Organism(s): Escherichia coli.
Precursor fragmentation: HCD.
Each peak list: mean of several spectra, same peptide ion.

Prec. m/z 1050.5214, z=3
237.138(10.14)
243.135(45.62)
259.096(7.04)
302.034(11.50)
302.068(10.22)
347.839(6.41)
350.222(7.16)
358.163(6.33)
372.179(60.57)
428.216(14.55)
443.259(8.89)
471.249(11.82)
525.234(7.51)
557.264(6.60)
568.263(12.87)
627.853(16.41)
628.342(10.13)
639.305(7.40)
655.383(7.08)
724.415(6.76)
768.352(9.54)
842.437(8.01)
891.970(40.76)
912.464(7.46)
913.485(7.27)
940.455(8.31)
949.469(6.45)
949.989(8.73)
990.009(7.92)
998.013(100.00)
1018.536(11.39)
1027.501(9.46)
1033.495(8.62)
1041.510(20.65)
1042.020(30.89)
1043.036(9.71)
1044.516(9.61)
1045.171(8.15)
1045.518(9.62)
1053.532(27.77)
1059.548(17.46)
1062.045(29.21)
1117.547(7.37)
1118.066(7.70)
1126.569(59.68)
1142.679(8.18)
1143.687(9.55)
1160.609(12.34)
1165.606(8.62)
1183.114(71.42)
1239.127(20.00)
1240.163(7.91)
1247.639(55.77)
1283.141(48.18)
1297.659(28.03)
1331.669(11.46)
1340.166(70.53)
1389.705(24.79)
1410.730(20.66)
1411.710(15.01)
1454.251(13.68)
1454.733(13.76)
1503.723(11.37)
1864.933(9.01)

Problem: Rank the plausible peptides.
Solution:
* LEEVNAELEQPDVWNEPERAQALGKER (confidence 99%)

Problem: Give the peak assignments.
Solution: 627.853 is y11^2; 842.437 is y14^2; 891.970 is y15^2; 998.013 is y17^2; 1062.045 is y18^2; 1126.569 is y19^2; 1183.114 is y20^2; 1247.639 is y21^2; 1283.141 is y22^2; 1340.166 is y23^2; 1389.705 is y24^2; 243.135 is b2; 372.179 is b3; 471.249 is b4; 1027.501 is b9; 1053.532 is y18-NH3^2; 1117.547 is y19-H2O^2; 1118.066 is y19-NH3^2; 1331.669 is y23-NH3^2; 568.263 is b5-NH3; 639.305 is b6-NH3; 768.352 is b7-NH3; 443.259 is a4; 1044.516 is parent-H2O^3; 259.096 is int EE; 358.163 is int EEV; 428.216 is int NAEL

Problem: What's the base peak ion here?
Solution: The peak at m/z 998.013 is the ion y17^2, which here means the last 17 residues (PDVWNEPERAQALGKER), charge 2+.

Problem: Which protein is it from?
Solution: Peptide chain release factor RF2 (prfB, P07012), residues 34 to 60.

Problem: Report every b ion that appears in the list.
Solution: b2, b3, b4 and b9.